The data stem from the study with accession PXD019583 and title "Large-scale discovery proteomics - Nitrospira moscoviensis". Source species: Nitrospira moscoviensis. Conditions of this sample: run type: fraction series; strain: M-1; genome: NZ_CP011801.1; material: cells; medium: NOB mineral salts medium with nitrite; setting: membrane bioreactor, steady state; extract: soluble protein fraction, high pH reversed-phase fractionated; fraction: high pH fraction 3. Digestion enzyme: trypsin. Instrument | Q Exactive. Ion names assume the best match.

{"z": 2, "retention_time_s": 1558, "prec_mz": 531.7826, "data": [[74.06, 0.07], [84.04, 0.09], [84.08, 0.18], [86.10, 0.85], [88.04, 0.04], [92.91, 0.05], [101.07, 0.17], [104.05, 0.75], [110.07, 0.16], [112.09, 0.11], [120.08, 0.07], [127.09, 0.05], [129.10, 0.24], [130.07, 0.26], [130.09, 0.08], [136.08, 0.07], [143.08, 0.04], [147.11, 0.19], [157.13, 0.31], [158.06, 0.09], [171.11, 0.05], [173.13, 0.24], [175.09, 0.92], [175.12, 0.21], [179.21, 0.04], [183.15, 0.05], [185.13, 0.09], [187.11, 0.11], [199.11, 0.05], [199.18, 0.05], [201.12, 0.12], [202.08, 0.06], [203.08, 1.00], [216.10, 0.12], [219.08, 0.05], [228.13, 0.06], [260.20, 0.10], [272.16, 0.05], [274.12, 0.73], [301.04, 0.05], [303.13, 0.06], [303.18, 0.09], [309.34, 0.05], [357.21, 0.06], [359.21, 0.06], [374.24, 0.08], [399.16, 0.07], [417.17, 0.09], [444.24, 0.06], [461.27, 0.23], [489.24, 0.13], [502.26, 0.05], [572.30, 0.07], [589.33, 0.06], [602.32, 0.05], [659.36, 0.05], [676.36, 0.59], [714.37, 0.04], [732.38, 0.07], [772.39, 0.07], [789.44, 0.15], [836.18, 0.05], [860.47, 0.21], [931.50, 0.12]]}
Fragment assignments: y1 +K (147.11) | y2 +L (260.20) | y3 +N (374.24) | y4 +S (461.27) | y5 +Q (589.33) | y6 +S (676.36) | y7 +I (789.44) | y8 +A (860.47) | b2 +MA (203.08) | b3 +A (274.12) | y1-H2O (129.10) | y1-NH3 (130.09) | y3-NH3 (357.21) | y4-NH3 (444.24) | y5-NH3 (572.30) | a2 (175.09) | internal AA (143.08) | internal AI-CO (157.13) | internal IS-CO (173.13) | internal AI (185.13) | internal IS (201.12) | internal SN (202.08) | internal SQ (216.10) | internal NL (228.13) | internal AIS (272.16) | internal SQS (303.13) | internal SQSN (417.17) | imm(Q-NH3) (84.04) | imm(K-NH3) (84.08) | imm(L/I) (86.10) | imm(Q) (101.07) | imm(M) (104.05)
Candidates, best first:
1) MAAISQSNLK [99%]
Modifications: none
Calculated monoisotopic mass: 1061.5539 Da
Share of listed intensity explained: 76%
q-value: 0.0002